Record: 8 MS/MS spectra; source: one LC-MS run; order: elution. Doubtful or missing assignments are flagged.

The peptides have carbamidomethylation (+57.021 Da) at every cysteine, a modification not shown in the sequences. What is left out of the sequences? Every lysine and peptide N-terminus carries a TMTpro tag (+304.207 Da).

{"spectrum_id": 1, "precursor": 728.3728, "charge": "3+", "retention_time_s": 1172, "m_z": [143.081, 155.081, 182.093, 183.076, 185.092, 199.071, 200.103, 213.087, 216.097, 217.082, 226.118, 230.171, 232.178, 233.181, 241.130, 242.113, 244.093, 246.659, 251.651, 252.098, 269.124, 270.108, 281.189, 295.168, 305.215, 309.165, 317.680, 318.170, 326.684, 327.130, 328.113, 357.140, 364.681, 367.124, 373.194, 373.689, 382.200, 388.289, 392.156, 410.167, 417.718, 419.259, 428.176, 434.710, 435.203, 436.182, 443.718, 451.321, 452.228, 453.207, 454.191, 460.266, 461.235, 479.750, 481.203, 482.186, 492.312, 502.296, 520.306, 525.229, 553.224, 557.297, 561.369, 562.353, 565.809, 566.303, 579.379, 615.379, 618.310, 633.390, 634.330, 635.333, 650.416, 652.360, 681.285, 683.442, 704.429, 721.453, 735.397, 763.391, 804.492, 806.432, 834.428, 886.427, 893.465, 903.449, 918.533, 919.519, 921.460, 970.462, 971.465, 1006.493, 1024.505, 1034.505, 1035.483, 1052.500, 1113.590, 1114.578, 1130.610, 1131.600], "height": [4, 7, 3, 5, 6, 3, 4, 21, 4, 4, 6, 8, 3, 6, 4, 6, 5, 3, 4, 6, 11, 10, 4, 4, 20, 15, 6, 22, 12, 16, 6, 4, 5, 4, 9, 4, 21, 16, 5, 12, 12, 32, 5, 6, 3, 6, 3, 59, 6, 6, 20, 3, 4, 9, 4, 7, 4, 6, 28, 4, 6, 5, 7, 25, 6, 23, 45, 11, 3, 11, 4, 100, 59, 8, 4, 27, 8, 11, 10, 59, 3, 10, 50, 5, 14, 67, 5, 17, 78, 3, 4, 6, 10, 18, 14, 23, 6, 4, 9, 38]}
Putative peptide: no peptide assigned

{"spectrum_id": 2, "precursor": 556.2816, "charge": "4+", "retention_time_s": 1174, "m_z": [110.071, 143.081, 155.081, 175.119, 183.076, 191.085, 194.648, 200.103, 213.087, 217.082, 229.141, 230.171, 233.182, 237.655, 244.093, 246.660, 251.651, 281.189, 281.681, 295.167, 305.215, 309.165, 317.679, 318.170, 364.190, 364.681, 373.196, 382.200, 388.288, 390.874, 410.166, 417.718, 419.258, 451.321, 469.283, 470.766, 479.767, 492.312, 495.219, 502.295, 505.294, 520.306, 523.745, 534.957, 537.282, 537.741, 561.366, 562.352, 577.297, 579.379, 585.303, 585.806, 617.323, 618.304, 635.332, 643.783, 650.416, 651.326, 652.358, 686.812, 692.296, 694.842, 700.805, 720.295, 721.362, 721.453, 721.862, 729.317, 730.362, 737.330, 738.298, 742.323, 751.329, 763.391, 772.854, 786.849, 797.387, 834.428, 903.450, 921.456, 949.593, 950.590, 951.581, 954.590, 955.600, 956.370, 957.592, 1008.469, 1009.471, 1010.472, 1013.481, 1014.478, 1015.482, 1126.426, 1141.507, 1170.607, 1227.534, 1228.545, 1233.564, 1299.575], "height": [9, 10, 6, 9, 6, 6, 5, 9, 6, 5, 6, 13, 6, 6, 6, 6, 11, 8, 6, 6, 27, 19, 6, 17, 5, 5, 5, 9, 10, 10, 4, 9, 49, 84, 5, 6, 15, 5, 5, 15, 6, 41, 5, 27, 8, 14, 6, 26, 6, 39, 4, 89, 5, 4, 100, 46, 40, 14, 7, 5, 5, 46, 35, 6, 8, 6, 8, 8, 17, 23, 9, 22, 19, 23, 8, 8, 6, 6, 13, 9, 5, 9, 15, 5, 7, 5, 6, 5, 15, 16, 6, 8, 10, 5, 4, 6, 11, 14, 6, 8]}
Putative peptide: NTDQASMPDNTAAQK plus a sodium ion in place of a proton (+21.982 Da), site not determined - 0.90
Annotated peaks: 143.081 internal AA; 200.103 internal QA; 217.082 internal TD; 244.093 internal DQ; 281.681 y2-NH3++; 305.215 cleaved tag; 419.258 b1; 451.321 y1; 492.312 a2; 502.295 b2-H2O; 520.306 b2; 537.282 y7++; 561.366 y2-H2O; 562.352 y2-NH3; 577.297 y8-NH3++; 579.379 y2; 585.806 y8++; 617.323 b3-H2O; 618.304 b3-NH3; 635.332 b3; 650.416 y3; 651.326 y9++; 694.842 y10++; 721.362 y11-H2O++; 721.453 y4; 721.862 y11-H2O++ 13C; 730.362 y11++; 763.391 b4; 834.428 b5; 903.450 b6-H2O; 921.456 b6; 1170.607 y8

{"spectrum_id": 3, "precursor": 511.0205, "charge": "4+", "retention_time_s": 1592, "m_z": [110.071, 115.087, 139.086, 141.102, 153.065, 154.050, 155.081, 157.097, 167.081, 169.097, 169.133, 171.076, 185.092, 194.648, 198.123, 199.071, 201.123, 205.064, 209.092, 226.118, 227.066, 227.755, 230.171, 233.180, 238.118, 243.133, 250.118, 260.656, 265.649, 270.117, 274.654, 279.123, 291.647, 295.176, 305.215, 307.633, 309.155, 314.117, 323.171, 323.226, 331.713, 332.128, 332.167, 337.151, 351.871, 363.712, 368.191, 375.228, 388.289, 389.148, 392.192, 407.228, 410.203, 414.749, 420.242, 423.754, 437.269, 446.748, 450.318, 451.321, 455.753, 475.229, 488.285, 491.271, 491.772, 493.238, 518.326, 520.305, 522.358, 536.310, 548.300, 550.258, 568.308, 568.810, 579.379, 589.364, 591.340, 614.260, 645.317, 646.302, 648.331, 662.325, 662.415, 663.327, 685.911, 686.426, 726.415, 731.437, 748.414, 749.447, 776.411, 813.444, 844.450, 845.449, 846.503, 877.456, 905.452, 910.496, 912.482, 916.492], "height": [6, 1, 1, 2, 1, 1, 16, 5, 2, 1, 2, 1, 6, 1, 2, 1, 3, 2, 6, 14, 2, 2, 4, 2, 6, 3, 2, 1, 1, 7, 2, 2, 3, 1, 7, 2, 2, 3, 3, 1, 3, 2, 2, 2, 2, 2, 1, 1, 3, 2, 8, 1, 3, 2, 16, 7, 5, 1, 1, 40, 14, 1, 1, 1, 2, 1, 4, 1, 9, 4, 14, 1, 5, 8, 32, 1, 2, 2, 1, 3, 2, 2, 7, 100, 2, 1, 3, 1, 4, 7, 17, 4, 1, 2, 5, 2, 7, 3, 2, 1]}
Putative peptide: DQDLEPGAPSM(+15.99)GAK with an M+1 precursor - 0.99
Modifications: oxidation on M11
Share of listed intensity explained: 76%
Bonds covered: 12 of 13
Residues the ladder does not order: P6-G7
Annotated peaks: 141.102 internal AP-CO; 155.081 internal PG; 157.097 internal PS-CO; 167.081 internal PS-H2O; 169.097 internal AP; 185.092 internal PS; 205.064 internal M(+15.99)G; 226.118 internal PGA; 243.133 internal LE; 305.215 cleaved tag; 314.117 internal PSM(+15.99)-H2O; 323.171 internal PGAP; 331.713 y4-CH4SO++; 332.128 internal PSM(+15.99); 363.712 y4++; 375.228 y5-CH4SO++; 389.148 internal PSM(+15.99)G; 407.228 y5++; 410.203 internal PGAPS; 420.242 b1; 423.754 y6-CH4SO++; 446.748 y6-H2O++; 451.321 y1; 455.753 y6++; 491.271 y7++; 491.772 y7++ 13C; 520.305 a2; 522.358 y2; 536.310 y9-CH4SO++; 548.300 b2; 568.308 y9++; 568.810 y9++ 13C; 579.379 y3; 645.317 b3-H2O; 646.302 b3-NH3; 662.415 y4-CH4SO; 663.327 b3; 726.415 y4; 748.414 a4; 749.447 y5-CH4SO; 776.411 b4; 813.444 y5; 846.503 y6-CH4SO; 877.456 a5; 905.452 b5; 910.496 y6

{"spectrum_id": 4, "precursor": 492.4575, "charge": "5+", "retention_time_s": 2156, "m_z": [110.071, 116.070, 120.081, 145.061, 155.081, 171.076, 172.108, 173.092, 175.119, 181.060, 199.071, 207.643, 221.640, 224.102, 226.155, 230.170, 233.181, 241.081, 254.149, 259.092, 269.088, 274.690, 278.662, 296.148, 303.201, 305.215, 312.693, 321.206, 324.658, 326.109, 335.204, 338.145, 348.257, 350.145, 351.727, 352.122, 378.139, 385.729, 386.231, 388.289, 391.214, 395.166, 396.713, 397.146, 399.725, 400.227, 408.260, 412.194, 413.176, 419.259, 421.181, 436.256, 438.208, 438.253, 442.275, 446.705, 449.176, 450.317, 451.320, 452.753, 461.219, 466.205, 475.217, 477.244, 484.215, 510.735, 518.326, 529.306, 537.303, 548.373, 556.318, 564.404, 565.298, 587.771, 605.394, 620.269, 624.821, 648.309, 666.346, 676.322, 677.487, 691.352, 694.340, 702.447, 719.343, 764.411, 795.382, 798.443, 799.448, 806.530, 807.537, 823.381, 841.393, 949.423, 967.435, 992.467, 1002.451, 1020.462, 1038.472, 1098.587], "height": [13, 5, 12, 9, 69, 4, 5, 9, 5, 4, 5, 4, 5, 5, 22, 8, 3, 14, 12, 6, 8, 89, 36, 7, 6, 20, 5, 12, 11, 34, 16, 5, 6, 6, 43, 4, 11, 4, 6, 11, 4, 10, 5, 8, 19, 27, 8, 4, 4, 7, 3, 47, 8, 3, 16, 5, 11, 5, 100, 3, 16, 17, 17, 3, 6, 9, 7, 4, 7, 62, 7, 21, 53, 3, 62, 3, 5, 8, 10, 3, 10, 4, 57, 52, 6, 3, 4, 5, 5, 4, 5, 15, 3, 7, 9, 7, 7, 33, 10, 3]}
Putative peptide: unidentified

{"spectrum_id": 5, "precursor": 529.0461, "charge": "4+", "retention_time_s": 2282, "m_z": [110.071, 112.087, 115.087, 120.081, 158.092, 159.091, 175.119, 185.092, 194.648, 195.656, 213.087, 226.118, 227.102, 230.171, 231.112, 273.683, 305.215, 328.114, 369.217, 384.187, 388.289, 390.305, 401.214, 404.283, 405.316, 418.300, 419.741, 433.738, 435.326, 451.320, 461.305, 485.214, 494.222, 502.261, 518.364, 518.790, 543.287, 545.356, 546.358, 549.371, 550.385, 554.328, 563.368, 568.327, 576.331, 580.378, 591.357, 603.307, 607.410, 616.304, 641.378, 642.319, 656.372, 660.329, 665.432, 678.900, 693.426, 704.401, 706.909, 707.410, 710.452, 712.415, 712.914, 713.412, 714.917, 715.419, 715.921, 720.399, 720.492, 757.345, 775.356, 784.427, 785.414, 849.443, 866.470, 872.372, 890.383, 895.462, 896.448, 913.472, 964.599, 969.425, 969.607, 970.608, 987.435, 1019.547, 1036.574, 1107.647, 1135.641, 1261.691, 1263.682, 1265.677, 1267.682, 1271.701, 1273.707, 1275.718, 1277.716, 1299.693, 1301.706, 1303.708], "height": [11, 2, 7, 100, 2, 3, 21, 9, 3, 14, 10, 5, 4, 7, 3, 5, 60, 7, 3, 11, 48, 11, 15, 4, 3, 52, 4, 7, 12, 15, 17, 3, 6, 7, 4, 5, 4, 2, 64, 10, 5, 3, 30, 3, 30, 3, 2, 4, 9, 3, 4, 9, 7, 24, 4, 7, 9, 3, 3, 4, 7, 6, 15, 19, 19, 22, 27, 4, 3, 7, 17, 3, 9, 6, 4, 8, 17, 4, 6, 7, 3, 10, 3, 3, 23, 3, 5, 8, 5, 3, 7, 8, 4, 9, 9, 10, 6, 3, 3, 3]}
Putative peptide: IQFKPDDGTTPER with an M+1 precursor - 0.99
Modifications: only the fixed ones
Share of listed intensity explained: 51%
Bonds covered: 11 of 12
Residues the ladder does not order: P11-E12
Annotated peaks: 112.087 immonium R-NH3; 120.081 immonium F; 158.092 y1-NH3; 175.119 y1; 185.092 internal PD-CO; 213.087 internal PD; 227.102 internal PE; 305.215 cleaved tag; 328.114 internal PDD; 384.187 y3-NH3; 390.305 a1; 401.214 y3; 418.300 b1; 485.214 y9-H2O++; 494.222 y9++; 502.261 y4; 518.364 a2; 546.358 b2; 563.368 b4++; 580.378 internal FK; 603.307 y5; 642.319 y6-H2O; 660.329 y6; 665.432 a3; 693.426 b3; 757.345 y7-H2O; 775.356 y7; 872.372 y8-H2O; 890.383 y8; 969.425 y9-H2O; 987.435 y9

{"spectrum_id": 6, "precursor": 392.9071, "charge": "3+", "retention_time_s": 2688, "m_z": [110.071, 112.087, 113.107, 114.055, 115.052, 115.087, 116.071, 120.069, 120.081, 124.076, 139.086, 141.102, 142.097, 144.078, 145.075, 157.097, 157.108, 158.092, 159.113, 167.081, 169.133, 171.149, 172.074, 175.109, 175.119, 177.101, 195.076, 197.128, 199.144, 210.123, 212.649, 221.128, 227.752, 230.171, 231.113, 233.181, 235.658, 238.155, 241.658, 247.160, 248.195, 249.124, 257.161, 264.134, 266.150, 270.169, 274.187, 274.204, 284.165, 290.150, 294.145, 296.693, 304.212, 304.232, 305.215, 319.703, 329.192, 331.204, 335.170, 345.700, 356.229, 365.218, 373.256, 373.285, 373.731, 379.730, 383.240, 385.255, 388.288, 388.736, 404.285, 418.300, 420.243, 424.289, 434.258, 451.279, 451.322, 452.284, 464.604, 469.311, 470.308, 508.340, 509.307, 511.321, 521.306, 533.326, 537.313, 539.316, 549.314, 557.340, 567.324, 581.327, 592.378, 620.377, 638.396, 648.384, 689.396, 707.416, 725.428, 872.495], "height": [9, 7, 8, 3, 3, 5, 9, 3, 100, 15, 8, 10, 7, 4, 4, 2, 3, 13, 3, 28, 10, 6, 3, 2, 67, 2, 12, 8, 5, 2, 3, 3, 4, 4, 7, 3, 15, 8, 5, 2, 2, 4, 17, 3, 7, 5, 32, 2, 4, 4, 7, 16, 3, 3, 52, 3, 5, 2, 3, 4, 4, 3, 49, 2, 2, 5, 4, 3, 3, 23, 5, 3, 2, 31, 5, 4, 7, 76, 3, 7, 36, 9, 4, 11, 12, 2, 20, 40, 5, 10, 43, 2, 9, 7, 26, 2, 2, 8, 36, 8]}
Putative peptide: FSVS(-18.01)PVVR - 0.45
Annotated peaks: 112.087 immonium R-NH3; 120.081 immonium F; 139.086 internal S(-18.01)P-CO; 157.108 y1-H2O; 158.092 y1-NH3; 167.081 internal S(-18.01)P; 169.133 internal PV-CO; 171.149 internal VV-CO; 175.119 y1; 197.128 internal PV; 199.144 internal VV; 235.658 y4++; 257.161 y2-NH3; 266.150 internal VS(-18.01)P; 270.169 y5++; 274.187 y2; 305.215 cleaved tag; 319.703 y6++; 356.229 y3-NH3; 365.218 internal VS(-18.01)PV; 373.256 y3; 424.289 a1; 452.284 b1; 470.308 y4; 511.321 a2; 521.306 b2-H2O; 539.316 b2; 620.377 b3-H2O; 638.396 y6; 689.396 b4-H2O; 725.428 y7

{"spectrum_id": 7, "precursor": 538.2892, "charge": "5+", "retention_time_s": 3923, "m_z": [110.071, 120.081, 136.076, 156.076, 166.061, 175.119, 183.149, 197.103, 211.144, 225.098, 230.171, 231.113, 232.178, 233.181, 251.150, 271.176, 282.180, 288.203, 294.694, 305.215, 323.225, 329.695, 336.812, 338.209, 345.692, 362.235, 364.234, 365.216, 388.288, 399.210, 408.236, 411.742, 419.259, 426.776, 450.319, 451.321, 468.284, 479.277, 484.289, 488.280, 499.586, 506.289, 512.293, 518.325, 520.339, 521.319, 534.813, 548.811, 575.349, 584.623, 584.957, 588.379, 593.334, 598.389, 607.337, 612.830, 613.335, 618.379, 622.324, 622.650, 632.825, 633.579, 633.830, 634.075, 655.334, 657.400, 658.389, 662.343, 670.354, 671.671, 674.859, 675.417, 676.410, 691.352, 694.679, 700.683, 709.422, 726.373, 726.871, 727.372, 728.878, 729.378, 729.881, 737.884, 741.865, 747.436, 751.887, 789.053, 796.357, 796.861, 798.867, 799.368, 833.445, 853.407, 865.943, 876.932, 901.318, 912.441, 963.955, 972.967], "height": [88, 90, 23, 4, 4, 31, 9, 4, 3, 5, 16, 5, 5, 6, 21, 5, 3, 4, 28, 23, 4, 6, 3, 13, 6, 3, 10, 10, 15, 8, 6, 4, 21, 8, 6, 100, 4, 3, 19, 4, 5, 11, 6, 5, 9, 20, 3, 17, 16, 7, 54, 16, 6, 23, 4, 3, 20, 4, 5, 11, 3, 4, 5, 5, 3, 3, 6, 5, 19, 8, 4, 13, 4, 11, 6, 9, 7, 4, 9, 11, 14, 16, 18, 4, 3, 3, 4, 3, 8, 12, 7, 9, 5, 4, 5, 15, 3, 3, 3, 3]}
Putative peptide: KDDEENYLDLFSHK + a sodium ion in place of a proton (+21.982 Da) (site open) - 0.90
Annotated peaks: 110.071 immonium H; 120.081 immonium F; 136.076 immonium Y; 197.103 internal SH-CO; 225.098 internal SH; 294.694 y2++; 305.215 cleaved tag; 329.695 y3-NH3++; 338.209 y3++; 411.742 y4++; 426.776 b2++; 451.321 y1; 468.284 y5++; 484.289 b3++; 548.811 b4++; 588.379 y2; 593.334 y7++; 613.335 b5++; 657.400 y3-H2O; 658.389 y3-NH3; 670.354 b6++; 674.859 y8++; 675.417 y3; 751.887 b7++; 876.932 b9++

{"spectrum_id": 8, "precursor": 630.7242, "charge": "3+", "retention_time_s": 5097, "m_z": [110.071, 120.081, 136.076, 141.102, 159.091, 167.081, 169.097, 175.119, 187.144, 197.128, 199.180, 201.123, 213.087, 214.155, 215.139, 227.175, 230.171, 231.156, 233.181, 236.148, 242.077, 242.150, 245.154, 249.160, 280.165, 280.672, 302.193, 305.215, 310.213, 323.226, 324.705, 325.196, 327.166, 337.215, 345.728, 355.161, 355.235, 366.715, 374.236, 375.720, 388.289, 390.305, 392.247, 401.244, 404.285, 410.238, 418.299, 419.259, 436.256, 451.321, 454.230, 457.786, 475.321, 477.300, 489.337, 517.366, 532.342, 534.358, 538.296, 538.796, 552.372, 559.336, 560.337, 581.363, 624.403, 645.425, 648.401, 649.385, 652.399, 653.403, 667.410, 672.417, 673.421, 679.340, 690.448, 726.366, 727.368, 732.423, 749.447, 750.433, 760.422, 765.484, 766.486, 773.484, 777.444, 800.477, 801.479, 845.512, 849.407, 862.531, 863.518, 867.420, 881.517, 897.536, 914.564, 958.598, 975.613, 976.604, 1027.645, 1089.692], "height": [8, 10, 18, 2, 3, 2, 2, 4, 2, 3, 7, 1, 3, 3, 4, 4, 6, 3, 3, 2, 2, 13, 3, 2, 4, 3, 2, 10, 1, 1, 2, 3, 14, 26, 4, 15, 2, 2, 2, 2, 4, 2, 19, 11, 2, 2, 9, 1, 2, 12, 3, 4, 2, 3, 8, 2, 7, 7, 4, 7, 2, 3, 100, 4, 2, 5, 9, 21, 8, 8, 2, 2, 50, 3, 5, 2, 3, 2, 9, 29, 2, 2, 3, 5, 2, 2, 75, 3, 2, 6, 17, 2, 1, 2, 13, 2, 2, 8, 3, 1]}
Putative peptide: SPALQILLTN(-17.03)TK - 0.75
Annotated peaks: 141.102 internal PA-CO; 169.097 internal PA; 187.144 internal LT-CO; 197.128 internal LT-H2O; 199.180 internal IL-CO; 214.155 internal LQ-CO; 215.139 internal LT; 227.175 internal IL; 242.150 internal LQ; 305.215 cleaved tag; 325.196 y3++; 355.235 internal LQI; 366.715 y4-H2O++; 375.720 y4++; 392.247 b1; 410.238 internal PALQ; 451.321 y1; 532.342 a3; 534.358 y2-H2O; 552.372 y2; 560.337 b3; 645.425 a4; 649.385 y3; 673.421 b4; 732.423 y4-H2O; 750.433 y4; 773.484 a5; 801.479 b5; 845.512 y5-H2O; 863.518 y5; 897.536 b6-NH3; 914.564 b6; 958.598 y6-H2O; 976.604 y6; 1027.645 b7; 1089.692 y7

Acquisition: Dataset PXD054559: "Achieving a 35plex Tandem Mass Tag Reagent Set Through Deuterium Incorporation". The origin of the sample is Homo sapiens. The study extends TMTpro isobaric tagging to a 35-plex set by adding deuterium-containing reporter variants, normalising non-deuterated and deuterated channels as separate sub-plexes joined by a bridge channel. The approach was applied to compare protein expression between human cell lines and to a cysteine chemoproteomics experiment for compounds binding Pin1 cysteine-113. Experimental condition: material: cells. Digestion of the proteins employed trypsin. Fragmented by HCD.